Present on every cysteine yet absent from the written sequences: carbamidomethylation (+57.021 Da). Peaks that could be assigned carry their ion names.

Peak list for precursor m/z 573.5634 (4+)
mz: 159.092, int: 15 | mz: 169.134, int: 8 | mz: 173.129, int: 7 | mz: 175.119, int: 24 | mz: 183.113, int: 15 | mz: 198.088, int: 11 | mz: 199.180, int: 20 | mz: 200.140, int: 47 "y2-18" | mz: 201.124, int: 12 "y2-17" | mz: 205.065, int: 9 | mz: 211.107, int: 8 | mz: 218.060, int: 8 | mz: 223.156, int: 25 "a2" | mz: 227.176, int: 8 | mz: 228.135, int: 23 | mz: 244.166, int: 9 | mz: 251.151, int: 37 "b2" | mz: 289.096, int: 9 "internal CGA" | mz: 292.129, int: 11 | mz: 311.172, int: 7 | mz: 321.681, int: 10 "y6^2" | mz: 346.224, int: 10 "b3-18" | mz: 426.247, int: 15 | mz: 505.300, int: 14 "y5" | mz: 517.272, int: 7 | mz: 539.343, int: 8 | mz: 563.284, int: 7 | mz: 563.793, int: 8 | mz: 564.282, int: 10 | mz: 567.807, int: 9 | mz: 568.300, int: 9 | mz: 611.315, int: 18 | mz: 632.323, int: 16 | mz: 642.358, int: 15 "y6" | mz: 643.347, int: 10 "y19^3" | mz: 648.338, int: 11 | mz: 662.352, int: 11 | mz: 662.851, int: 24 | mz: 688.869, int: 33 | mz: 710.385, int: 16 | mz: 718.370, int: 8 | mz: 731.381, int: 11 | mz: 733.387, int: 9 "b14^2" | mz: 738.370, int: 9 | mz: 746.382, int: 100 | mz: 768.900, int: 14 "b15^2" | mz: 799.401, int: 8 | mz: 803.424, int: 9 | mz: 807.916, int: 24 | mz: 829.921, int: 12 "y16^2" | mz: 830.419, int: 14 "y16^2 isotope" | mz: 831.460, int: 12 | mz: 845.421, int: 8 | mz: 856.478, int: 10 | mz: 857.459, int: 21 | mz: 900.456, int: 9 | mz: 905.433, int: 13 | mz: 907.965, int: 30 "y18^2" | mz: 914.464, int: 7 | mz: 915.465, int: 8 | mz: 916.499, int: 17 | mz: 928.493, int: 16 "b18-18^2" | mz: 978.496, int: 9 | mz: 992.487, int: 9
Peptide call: HLLIGVSSDRGLCGAIHSSIAK (fairly confident, 90%)
PTMs: only the fixed ones | Chemical formula: C98H167N31O30S | Calculated monoisotopic mass: 2290.2216 Da | Share of listed intensity explained: 30% | Bonds covered: 8 of 21 | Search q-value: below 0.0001 | Source protein: ATP synthase F(1) complex subunit gamma, mitochondrial (ATP5F1C, P36542) | Residues: 91-112 | Protein's organism: Homo sapiens | Neutral mass: 2290.224 Da | Residues the ladder does not order: H1-L2, G5-V6, S7-G14, S18-K22

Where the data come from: Species in the dataset: Homo sapiens and Mus musculus. PSD fractionation (sucrose/Triton/deoxycholate) or antibody immunoprecipitation from cortex lysate; SDS-PAGE, gel slices trypsin-digested, peptides extracted, stage-tip desalting; nanoLC (EASY-nLC1200) on Q Exactive Plus Orbitrap. Experimental condition: strain: hiPSC-derived induced neurons; material: induced neurons; time: 3 weeks; extract: postsynaptic density fraction. Proteins were cut into peptides with trypsin. Fragmented by HCD.